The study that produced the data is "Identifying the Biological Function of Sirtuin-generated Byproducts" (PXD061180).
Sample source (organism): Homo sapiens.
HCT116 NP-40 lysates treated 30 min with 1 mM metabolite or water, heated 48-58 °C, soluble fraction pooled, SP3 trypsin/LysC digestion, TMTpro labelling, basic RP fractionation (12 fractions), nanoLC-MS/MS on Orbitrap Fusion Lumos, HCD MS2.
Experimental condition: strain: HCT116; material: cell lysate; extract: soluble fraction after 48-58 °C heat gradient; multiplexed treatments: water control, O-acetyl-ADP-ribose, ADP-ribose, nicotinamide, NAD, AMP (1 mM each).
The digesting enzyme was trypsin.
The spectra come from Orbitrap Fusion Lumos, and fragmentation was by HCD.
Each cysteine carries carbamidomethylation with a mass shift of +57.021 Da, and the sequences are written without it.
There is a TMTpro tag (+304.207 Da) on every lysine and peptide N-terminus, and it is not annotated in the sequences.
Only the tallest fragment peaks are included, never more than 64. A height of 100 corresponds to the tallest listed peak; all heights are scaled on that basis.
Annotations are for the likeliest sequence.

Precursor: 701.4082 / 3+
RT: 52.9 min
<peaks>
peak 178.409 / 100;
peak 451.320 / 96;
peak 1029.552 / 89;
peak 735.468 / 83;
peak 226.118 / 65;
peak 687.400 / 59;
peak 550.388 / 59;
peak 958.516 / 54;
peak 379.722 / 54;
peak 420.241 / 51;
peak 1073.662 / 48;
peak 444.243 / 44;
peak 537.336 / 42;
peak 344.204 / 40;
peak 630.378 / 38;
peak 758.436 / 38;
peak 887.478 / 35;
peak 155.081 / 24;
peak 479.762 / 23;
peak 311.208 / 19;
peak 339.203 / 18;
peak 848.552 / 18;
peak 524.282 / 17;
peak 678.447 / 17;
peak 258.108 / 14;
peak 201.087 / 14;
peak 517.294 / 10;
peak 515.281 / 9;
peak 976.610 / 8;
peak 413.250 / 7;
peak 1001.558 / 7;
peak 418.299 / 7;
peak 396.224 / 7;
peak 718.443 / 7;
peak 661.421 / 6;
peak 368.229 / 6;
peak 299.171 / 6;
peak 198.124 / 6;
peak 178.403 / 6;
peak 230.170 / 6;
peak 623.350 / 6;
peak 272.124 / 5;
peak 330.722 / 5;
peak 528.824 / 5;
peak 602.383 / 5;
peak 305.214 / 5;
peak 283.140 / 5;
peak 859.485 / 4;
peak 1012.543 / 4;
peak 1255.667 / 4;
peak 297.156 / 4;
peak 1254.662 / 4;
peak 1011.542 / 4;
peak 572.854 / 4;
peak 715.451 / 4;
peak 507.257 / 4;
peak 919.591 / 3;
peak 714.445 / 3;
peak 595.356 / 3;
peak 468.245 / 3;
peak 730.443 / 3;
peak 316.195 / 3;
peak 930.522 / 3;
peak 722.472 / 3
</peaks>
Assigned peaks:
451.320  y1 +K
550.388  y2 +V
678.447  y3 +Q
735.468  y4 +G
848.552  y5 +L
919.591  y6 +A
976.610  y7 +G
1073.662  y8 +P
537.336  y8^2+
572.854  y9^2+ +A
420.241  b1 +D
517.294  b2 +P
630.378  b3 +L
687.400  b4 +G
758.436  b5 +A
887.478  b6 +E
958.516  b7 +A
1029.552  b8 +A
1254.662  b11 +PGA
661.421  y3-NH3
718.443  y4-NH3
528.824  y8-NH3^2+
1011.542  b8-H2O
602.383  a3
730.443  a5
859.485  a6
930.522  a7
1001.558  a8
155.081  int PG
201.087  int AE
226.118  int APG
258.108  int GAE
272.124  int AEA
297.156  int AAPG
299.171  int LGQ
339.203  int PLGA
396.224  int PGALG
468.245  int PLGAE
524.282  int PGALGQ
305.214  intact tag
1012.543  b8-H2O M+1
1255.667  b11 M+1
Peptide matches:
1. DPLGAEAAPGALGQVK	0.99
Modifications: only the fixed ones | Molecular formula: C81[13C]14H158N20[15N]4O28 | Mass error: -0.0 ppm | Intensity explained: 73% | Cleavages seen: 15 of 15 | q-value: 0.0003 | From protein: Microprocessor complex subunit DGCR8 (DGCR8, Q8WYQ5) | Organism: Homo sapiens | Observed mass: 2101.203 Da | Stretches of unproven order: none